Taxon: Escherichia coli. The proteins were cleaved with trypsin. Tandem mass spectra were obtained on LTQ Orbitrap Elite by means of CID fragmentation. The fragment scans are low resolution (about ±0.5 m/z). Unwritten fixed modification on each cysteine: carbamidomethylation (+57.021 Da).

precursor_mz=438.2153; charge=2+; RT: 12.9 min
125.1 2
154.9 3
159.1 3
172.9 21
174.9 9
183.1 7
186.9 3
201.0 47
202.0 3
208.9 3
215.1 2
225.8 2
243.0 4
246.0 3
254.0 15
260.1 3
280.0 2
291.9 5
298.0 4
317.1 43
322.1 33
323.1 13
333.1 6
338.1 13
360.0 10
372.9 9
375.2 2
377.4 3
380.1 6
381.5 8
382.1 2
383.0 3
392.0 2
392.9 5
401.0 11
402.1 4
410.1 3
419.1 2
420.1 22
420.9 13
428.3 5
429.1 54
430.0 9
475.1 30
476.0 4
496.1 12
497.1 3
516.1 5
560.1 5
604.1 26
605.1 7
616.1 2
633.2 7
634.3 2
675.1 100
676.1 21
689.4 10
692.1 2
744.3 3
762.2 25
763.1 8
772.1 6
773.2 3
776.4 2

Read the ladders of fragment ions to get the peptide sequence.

Charge 2+ and m/z 438.2153 put the neutral mass of the precursor at 874.416 Da.

y series | from C-terminus | start H2O + H+ (19.018):
y1 174.9: +155.9 = R
y2 246.0: +71.1 = A
y3 360.0: +114.0 = N
y4 475.1: +115.1 = D
y5 604.1: +129.0 = E
y6 675.1: +71.0 = A
y7 762.2: +87.1 = S
Beyond the last y ion, up to the whole peptide (MH+): 113.2 = L/I

b series, read from the N-terminus, beginning at a proton (1.007):
b2 201.0: +200.0 = tentatively A + E, or L/I + S, or T + V, order unknown
b4 401.0: +200.0 = tentatively A + E, or L/I + S, or T + V, order unknown
b5 516.1: +115.1 = D
Delta (MH+ - H2O - last b): 341.3 = an unassigned stretch

So the match is LSAEDNAR, and its mass works out to 874.414 Da. The masses do not tell L from I, so that choice is not read from the ladders.

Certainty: 99%
Peak identities:
| m/z | ion |
|---|---|
| 174.9 | y1 |
| 246.0 | y2 |
| 360.0 | y3 |
| 475.1 | y4 |
| 604.1 | y5 |
| 675.1 | y6 |
| 338.1 | y6(2+) |
| 762.2 | y7 |
| 381.5 | y7(2+) |
| 201.0 | b2 |
| 401.0 | b4 |
| 516.1 | b5 |
| 254.0 | b3-H2O |
| 383.0 | b4-H2O |
| 172.9 | a2 |
| 429.1 | precursor-H2O(2+) |
| 402.1 | b4+i |
| 476.0 | y4+i |
| 605.1 | y5+i |
| 676.1 | y6+i |
| 763.1 | y7+i |